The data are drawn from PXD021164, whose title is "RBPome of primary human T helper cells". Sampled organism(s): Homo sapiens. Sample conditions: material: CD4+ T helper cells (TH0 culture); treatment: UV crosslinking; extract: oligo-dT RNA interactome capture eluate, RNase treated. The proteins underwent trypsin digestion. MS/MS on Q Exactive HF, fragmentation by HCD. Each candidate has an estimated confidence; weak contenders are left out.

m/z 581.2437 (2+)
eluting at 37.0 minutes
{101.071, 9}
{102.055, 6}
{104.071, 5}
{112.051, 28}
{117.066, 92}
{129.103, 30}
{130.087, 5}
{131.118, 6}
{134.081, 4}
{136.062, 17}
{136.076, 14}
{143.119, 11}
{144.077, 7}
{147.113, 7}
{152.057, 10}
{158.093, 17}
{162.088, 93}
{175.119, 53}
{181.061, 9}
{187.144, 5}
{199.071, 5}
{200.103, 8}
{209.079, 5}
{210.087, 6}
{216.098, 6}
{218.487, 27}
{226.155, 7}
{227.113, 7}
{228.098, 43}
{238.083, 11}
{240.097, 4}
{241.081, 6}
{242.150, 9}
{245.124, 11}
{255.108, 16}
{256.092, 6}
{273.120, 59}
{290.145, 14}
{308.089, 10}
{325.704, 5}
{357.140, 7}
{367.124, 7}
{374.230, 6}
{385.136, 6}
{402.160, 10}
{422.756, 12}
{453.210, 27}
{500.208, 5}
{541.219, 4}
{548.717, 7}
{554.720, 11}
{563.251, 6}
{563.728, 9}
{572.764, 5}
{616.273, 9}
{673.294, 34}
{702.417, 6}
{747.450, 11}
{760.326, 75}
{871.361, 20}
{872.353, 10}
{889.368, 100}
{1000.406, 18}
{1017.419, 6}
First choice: (+57.02)-SQESGYYDR
Confidence in the match: highly likely, 85%
Alternative assignments: another sequence or form (less likely, 15%)
Modifications: carbamidomethylation on the N-terminus | Molecular formula: C48H68N14O20 | Explained intensity: 56% | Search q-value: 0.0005 | Neutral mass: 1160.473 Da | Order not shown by the fragments: none
Fragment assignments:
y7 889.368
a1 117.066
y6 760.326
b2 273.120
y1 175.119
y5 673.294
y3 453.210
y7-H2O 871.361
y8-NH3 1000.406
y1-NH3 158.093
b2-H2O 255.108
immonium Y 136.076
y2 290.145
a2 245.124
b7 872.353
b3 402.160
y4 616.273
immonium Q 101.071
b3-NH3 385.136
b2-NH3 256.092
y8 1017.419
immonium E 102.055
y8-H2O^2+ 500.208